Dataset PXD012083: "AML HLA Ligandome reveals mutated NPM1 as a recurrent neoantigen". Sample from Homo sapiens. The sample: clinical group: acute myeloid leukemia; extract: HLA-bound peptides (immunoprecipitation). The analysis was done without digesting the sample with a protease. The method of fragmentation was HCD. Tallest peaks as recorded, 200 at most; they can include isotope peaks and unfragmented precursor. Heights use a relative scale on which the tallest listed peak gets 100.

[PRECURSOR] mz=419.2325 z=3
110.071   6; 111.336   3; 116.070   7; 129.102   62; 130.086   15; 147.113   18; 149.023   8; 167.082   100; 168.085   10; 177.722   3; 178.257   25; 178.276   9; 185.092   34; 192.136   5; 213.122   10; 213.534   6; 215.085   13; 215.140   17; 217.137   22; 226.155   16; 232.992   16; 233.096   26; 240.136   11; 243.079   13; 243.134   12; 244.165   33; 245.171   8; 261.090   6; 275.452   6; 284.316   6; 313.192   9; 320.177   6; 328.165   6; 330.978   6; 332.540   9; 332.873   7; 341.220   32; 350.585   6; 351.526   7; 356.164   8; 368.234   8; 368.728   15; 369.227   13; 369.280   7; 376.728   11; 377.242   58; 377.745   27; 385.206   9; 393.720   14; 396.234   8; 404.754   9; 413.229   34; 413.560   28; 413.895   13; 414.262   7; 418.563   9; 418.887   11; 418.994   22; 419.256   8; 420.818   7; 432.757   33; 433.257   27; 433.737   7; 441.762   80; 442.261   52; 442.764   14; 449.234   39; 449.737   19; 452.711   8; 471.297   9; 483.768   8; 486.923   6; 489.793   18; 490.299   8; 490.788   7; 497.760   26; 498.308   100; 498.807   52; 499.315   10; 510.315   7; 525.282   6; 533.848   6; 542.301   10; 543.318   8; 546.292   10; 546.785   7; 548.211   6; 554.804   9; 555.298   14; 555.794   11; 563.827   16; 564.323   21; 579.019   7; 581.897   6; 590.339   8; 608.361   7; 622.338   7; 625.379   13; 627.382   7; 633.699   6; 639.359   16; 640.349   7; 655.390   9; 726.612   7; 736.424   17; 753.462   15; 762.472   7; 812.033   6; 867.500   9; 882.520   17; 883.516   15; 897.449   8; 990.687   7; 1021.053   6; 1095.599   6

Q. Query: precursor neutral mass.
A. M = (m/z − 1.00728) × 3 = 1254.676 Da.

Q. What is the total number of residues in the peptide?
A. Number of residues: 10.

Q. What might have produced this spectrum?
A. EMIEKRQPPK 99%

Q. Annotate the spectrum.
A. 129.10 is y1-H2O; 130.09 is y1-NH3; 147.11 is y1; 215.14 is int(IE-CO); 226.16 is y2-H2O; 233.10 is a2; 243.08 is b2-H2O; 243.13 is int(IE); 244.17 is y2; 245.17 is y2 13C; 261.09 is b2; 313.19 is y5++; 332.54 is y8+++; 332.87 is y8+++ 13C; 341.22 is y3; 356.16 is b3-H2O; 368.73 is y6-NH3++; 369.23 is y6-NH3++ 13C; 377.24 is y6++; 377.75 is y6++ 13C; 385.21 is b6-H2O++; 413.23 is prec-H2O+++; 413.56 is prec-H2O+++ 13C; 413.90 is prec-H2O+++ 13C2; 432.76 is y7-H2O++; 433.26 is y7-H2O++ 13C; 441.76 is y7++; 442.26 is y7++ 13C; 442.76 is y7++ 13C2; 449.23 is b7-H2O++; 449.74 is b7-H2O++ 13C; 489.79 is y8-NH3++; 490.30 is y8-NH3++ 13C; 497.76 is b8-H2O++; 498.31 is y8++; 498.81 is y8++ 13C; 510.32 is int(KRQP); 542.30 is int(EKRQ); 546.29 is b9-H2O++; 546.79 is b9-NH3++; 555.30 is b9++; 555.79 is b9++ 13C; 563.83 is y9++; 608.36 is y5-NH3; 625.38 is y5; 753.46 is y6; 882.52 is y7; 883.52 is y7 13C; 897.45 is b7-H2O